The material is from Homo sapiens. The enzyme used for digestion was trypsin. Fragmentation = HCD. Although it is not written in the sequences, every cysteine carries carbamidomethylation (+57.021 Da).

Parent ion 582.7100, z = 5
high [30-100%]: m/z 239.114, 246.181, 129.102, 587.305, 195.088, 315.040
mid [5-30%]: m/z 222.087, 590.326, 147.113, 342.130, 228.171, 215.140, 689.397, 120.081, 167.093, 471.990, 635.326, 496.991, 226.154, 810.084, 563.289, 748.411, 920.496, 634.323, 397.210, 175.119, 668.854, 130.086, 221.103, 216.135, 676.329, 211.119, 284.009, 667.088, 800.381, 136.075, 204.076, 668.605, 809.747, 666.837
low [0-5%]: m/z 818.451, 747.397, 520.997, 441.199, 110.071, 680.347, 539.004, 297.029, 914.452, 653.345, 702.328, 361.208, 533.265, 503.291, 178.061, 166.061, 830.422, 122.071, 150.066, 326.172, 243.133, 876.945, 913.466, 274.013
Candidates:
1) THPKGYTEYKVTAQFISKKDPEDVK: 0.90
Precursor mass error: +5.7 ppm | Share of listed intensity explained: 54% | Source protein: Sorting nexin-15 (SNX15, Q9NRS6) | Position in protein: 20-44 | Taxon: Homo sapiens | Measured neutral mass: 2908.514 Da
Marked peaks: immonium H (110.071), immonium F (120.081), y1-H2O+ (129.102), y1-NH3+ (130.086), immonium Y (136.075), y1+ (147.113), a2+ (211.119), internal-SK (216.135), b2-H2O+ (221.103), internal-PK (226.154), y2-H2O+ (228.171), b2+ (239.114), y2+ (246.181), internal-DPE (342.130), y3+ (361.208), internal-PEDV (441.199), y5+ (587.305), internal-PKGYTE (676.329), y6+ (702.328), y7+ (830.422)